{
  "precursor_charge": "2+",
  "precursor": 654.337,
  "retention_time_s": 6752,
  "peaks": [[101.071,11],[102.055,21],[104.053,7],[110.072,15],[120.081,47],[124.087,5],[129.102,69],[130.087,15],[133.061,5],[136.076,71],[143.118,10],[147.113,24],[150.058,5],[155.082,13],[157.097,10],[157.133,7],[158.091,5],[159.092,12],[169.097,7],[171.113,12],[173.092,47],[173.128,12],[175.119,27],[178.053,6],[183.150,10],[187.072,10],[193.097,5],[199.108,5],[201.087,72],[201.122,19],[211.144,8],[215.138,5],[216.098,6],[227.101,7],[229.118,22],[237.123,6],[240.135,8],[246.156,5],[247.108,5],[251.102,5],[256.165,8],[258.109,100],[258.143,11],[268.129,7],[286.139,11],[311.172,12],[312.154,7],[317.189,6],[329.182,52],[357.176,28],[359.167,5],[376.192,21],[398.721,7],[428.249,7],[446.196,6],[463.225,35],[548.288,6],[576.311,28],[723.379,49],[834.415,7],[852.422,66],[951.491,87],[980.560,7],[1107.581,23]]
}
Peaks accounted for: 175.119 y1 +R, 376.192 y4 +GGS, 463.225 y5 +S, 576.311 y6 +L, 723.379 y7 +F, 852.422 y8 +E, 951.491 y9 +V, 1107.581 y11 +GV, 201.087 b2 +AE, 258.109 b3 +G, 357.176 b4 +V, 158.091 y1-NH3, 359.167 y4-NH3, 446.196 y5-NH3, 834.415 y8-H2O, 173.092 a2, 329.182 a4, 129.102 internal-GV-CO, 157.097 internal-GV, 173.128 internal-LS-CO, 187.072 internal-EG, 201.122 internal-LS, 229.118 internal-VE, 240.135 internal-LSG-H2O, 256.165 internal-GVV, 258.143 internal-LSG, 268.129 internal-EGV-H2O, 286.139 internal-EGV, 102.055 Imm-E, 120.081 Imm-F
Suggested sequence: AEGVVEFLSGGSR
Reliability: 99%
Modifications: none; Intensity explained: 72%; Bond coverage: 9 of 12; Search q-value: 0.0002; Neutral mass: 1306.659 Da; Order taken from the database: A1-E2, G10-S12

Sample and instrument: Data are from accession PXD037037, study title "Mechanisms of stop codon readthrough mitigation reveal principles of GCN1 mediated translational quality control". The study's record names Caenorhabditis elegans and Homo sapiens. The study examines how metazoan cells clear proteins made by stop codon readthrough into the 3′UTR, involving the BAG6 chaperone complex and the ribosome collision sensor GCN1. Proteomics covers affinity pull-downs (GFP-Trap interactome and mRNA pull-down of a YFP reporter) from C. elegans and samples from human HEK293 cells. Digestion protease: trypsin. The mass spectrometer used was Q Exactive HF, with HCD as the fragmentation method.